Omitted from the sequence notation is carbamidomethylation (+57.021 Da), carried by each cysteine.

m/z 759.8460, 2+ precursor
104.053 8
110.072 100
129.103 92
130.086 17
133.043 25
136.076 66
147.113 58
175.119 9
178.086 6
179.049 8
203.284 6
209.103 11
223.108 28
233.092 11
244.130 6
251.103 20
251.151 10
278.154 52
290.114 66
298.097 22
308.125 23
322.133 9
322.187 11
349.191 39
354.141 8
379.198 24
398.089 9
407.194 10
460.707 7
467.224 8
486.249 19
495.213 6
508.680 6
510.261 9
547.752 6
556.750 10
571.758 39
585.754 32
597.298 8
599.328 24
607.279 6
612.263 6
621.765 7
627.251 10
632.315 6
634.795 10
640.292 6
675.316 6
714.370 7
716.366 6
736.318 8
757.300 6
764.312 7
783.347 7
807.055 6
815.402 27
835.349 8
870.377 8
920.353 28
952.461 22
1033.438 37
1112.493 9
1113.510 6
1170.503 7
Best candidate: YSGVCHTDLHAMK (confidence 99%)
Modified residues: only the fixed ones; Molecular formula: C64H99N19O20S2; Theoretical neutral mass: 1517.6755 Da; Error: +1.3 ppm; Matched intensity: 81%; Bond coverage: 11 of 12; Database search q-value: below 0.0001; Protein: Alcohol dehydrogenase 1 (adh-1, Q9P6C8); Protein positions: 43-55; Species: Neurospora crassa; Stretches of unproven order: Y1-S2
Marked peaks:
  104.053 immonium M
  110.072 immonium H
  129.103 y1-H2O+
  130.086 y1-NH3+
  133.043 immonium C(cam)
  136.076 immonium Y
  147.113 y1+
  209.103 HA internal
  223.108 a2+
  233.092 b2-H2O+
  244.130 SGV internal
  251.103 b2+
  251.151 LH internal
  278.154 y2+
  290.114 b3-H2O+
  298.097 CH internal
  308.125 b3+
  322.187 LHA internal
  349.191 y3+
  354.141 HTD internal
  379.198 a4+
  407.194 b4+
  467.224 HTDL internal
  486.249 y4+
  547.752 y9-H2O++
  556.750 y9++
  585.754 b10++
  599.328 y5+
  612.263 b11-H2O++
  634.795 y11++
  714.370 y6+
  815.402 y7+
  920.353 b8+
  952.461 y8+
  1033.438 b9+
  1112.493 y9+
  1170.503 b10+

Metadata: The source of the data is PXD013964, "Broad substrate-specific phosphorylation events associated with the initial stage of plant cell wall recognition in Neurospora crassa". This one is from Neurospora crassa. Conditions of this sample: strain: FGSC 2489; genotype: wild type; medium: Vogel's salts, pre-grown on 2% sucrose; treatment: D-galacturonic acid + L-rhamnose; dose: 1 mM each; time: 2 minute. The enzyme used for digestion was trypsin. Data were collected on Q Exactive.